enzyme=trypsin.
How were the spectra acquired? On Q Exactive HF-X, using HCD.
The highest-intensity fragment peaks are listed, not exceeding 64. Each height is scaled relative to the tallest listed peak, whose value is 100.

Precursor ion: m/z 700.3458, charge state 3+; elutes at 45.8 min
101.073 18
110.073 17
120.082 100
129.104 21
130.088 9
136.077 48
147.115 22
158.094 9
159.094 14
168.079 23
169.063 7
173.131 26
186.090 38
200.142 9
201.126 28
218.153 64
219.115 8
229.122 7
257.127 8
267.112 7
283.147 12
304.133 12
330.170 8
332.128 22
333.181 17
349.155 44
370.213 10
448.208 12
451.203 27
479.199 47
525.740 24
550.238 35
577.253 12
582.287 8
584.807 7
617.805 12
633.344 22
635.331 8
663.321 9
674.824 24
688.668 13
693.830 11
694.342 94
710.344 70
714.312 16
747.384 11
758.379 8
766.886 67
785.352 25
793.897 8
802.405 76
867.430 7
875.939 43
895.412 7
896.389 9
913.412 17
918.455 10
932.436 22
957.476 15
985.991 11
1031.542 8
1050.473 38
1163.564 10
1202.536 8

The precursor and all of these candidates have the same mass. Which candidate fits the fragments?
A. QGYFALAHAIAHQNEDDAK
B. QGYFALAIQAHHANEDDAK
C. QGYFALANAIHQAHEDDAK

Answer: C

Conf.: very strong
Peaks accounted for: y1 +K 147.115, y2 +A 218.153, y3 +D 333.181, y4 +D 448.208, y5 +E 577.253, y6 +H 714.312, y7 +A 785.352, y8 +Q 913.412, y9 +H 1050.473, y9^2 525.740, y10 +I 1163.564, y10^2 582.287, y11^2 +A 617.805, y12^2 +N 674.824, y13^2 +A 710.344, y14^2 +L 766.886, y15^2 +A 802.405, y16^2 +F 875.939, y17^2 +Y 957.476, y18^2 +G 985.991, b2 +QG 186.090, b3 +Y 349.155, y1-18 129.104, y1-17 130.088, y2-18 200.142, y2-17 201.126, y8-17 896.389, y14-17^2 758.379, y15-17^2 793.897, y16-17^2 867.430, b2-18 168.079, b2-17 169.063, b3-17 332.128, b4-17 479.199, b5-17 550.238, b6-17 663.321, b9-18 918.455, b10-18 1031.542, b11-18^2 584.807, b17-18^2 932.436, a1 101.073, a2 158.094, parent-18^3 694.342, FA internal 219.115, ANA internal 257.127, HE internal 267.112, ALAN internal 370.213, Imm-H 110.073, Imm-F 120.082, Imm-Y 136.077